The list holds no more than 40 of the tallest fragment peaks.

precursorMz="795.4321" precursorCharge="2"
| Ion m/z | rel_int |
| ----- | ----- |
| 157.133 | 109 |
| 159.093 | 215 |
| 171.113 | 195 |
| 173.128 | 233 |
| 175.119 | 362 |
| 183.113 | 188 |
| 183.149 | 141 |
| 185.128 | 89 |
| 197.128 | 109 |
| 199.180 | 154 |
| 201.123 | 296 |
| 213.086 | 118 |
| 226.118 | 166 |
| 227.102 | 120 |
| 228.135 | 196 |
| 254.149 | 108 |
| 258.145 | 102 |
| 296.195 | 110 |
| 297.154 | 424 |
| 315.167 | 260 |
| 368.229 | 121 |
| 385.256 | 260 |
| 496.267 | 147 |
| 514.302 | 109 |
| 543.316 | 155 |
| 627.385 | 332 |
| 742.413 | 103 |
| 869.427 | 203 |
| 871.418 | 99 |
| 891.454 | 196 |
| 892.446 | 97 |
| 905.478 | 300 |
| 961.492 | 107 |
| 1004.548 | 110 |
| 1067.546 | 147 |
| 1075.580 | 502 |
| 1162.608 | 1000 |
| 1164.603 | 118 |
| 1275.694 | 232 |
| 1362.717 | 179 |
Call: GGLSISGLYDLEPLR
Certainty: confident, 99%
Modified residues: none
Mass error: +2.2 ppm
Share of listed intensity explained: 67%
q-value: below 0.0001
Protein: Arylformamidase (Rmet_2822, Q1LJI1)
Location: 204-218
Precursor neutral mass: 1588.850 Da
Stretches of unproven order: G1-L3, G7-L8, P13-L14
Marked peaks:
y1 +R 175.119
y3 +PL 385.256
y4 +E 514.302
y5 +L 627.385
y6 +D 742.413
y7 +Y 905.478
y9 +GL 1075.580
y10 +S 1162.608
y11 +I 1275.694
y12 +S 1362.717
b3 +GGL 228.135
b4 +S 315.167
y3-NH3 368.229
b4-H2O 297.154
internal GL 171.113
internal LS-CO 173.128
internal LS-H2O 183.113
internal LS 201.123
internal EP 227.102
internal GLS 258.145

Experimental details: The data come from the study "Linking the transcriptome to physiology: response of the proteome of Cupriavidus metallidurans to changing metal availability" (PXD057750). Organism: Cupriavidus metallidurans CH34. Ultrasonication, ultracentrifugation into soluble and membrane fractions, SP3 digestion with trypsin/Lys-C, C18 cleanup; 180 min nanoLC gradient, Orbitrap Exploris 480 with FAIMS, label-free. The proteins underwent trypsin digestion. Which instrument and fragmentation? Orbitrap Exploris 480 and HCD.